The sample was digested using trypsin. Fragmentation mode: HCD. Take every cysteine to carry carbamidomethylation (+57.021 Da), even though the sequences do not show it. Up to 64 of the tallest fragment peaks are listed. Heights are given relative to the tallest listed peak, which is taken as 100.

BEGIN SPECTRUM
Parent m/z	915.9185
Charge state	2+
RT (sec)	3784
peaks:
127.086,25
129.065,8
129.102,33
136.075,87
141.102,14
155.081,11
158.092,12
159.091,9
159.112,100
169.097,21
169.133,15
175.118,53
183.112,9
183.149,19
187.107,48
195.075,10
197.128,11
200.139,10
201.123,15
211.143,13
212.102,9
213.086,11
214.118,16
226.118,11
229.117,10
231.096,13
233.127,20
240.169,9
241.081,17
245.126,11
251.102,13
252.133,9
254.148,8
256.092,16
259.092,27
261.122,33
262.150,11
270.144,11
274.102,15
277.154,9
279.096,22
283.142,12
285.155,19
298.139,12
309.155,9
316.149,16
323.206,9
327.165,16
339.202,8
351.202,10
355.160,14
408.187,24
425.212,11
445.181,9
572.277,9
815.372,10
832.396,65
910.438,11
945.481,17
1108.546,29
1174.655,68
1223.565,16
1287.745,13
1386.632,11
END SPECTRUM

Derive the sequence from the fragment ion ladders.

From precursor m/z 915.9185 and charge 2+, the neutral mass comes to 1829.822 Da.

y series, read from the C-terminus, starting from water plus a proton (19.018):
y1 175.118: +156.100 = R
y2 262.150: +87.032 = S
y3 425.212: +163.062 = Y
y4 572.277: +147.065 = F
y6 832.396: +260.119 = maybe L/I + M(+15.99), or P + Y; order not shown
y7 945.481: +113.085 = L/I
y8 1108.546: +163.065 = Y
y9 1223.565: +115.019 = D
y10 1386.632: +163.067 = Y
The whole peptide (MH+) lies 444.20 above the last y ion, matching an unassigned stretch

b fragments, read from the N-terminus, starting with one proton (1.007):
b2 187.107: +186.100 = maybe S + V; order not shown
b3 316.149: +129.042 = E

b 316.149 plus y 1386.632 differs from the neutral mass plus two protons by 129.06 = E

Combined: <186.100>EEYDYL<260.119>FYSR. These steps give only the mass of each gap. L is written for L/I.

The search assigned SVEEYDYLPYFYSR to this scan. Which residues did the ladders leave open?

186.100: SV, 186.100 by calculation
260.119: PY, 260.116 by calculation
Whole peptide: calculated 1829.815 Da, measured 1829.822.

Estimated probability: 99%
Peak assignments: a2 159.112, imm Y 136.075, y6 832.396, y1 175.118, b2 187.107, internal PY 261.122, y8 1108.546, internal EE 259.092, y3-NH3 408.187, internal YD 279.096, b2-H2O 169.097, internal PY-CO 233.127, internal LP-CO 183.149, internal EE-H2O 241.081, y7 945.481, y9 1223.565, b3 316.149, internal VE-CO 201.123, internal EE-CO 231.096, internal LP 211.143, internal YS 251.102, y1-NH3 158.092, b3-H2O 298.139, y3 425.212, y10 1386.632, y2-NH3 245.126, y2 262.150, internal VE 229.117, y6-NH3 815.372, internal YL 277.154, y4 572.277